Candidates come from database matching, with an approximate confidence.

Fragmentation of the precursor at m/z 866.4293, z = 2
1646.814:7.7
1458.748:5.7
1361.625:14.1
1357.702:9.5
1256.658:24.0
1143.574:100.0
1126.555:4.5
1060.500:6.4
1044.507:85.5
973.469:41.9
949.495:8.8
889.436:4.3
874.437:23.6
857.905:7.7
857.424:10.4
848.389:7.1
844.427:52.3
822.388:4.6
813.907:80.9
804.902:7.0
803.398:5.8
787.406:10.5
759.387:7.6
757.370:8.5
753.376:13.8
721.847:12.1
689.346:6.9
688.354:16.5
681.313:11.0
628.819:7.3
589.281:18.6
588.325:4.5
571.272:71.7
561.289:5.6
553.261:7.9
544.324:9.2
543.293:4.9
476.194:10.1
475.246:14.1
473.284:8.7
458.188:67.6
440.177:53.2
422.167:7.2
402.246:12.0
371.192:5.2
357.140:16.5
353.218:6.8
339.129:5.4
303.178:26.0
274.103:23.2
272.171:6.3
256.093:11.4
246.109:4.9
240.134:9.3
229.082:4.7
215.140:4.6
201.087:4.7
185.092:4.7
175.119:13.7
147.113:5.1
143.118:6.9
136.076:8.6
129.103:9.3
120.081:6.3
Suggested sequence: (+57.02)-DTTTIVAEGNEAAVGAR
Conf.: about even
Next best: D(+57.02)TTTIVAEGNEAAVGAR - less likely
Localization is not certain.
Precursor neutral mass: 1730.844 Da
Marked peaks, assuming the first:
1646.814:7.7 ?
1458.748:5.7 y15
1361.625:14.1 ?
1357.702:9.5 y14
1256.658:24.0 y13
1143.574:100.0 y12
1126.555:4.5 y12-NH3
1060.500:6.4 ?
1044.507:85.5 y11
973.469:41.9 y10
949.495:8.8 ?
889.436:4.3 ?
874.437:23.6 ?
857.905:7.7 ?
857.424:10.4 precursor-H2O²⁺
848.389:7.1 ?
844.427:52.3 y9
822.388:4.6 ?
813.907:80.9 ?
804.902:7.0 ?
803.398:5.8 ?
787.406:10.5 y8
759.387:7.6 b7
757.370:8.5 ?
753.376:13.8 ?
721.847:12.1 ?
689.346:6.9 ?
688.354:16.5 b6
681.313:11.0 ?
628.819:7.3 ?
589.281:18.6 b5
588.325:4.5 ?
571.272:71.7 b5-H2O
561.289:5.6 a5
553.261:7.9 ?
544.324:9.2 y6
543.293:4.9 ?
476.194:10.1 b4
475.246:14.1 ?
473.284:8.7 y5
458.188:67.6 b4-H2O
440.177:53.2 ?
422.167:7.2 ?
402.246:12.0 y4
371.192:5.2 int EAAV
357.140:16.5 b3-H2O
353.218:6.8 ?
339.129:5.4 ?
303.178:26.0 y3
274.103:23.2 b2
272.171:6.3 ?
256.093:11.4 b2-H2O
246.109:4.9 a2
240.134:9.3 ?
229.082:4.7 ?
215.140:4.6 int TI
201.087:4.7 int AE
185.092:4.7 ?
175.119:13.7 y1
147.113:5.1 ?
143.118:6.9 ?
136.076:8.6 ?
129.103:9.3 ?
120.081:6.3 ?

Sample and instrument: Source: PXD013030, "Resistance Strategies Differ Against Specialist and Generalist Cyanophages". Sample conditions: organism: Synechococcus; treatment: cyanophage infection. Proteins were cut into peptides with trypsin. Precursors were fragmented using HCD; instrument: Q Exactive.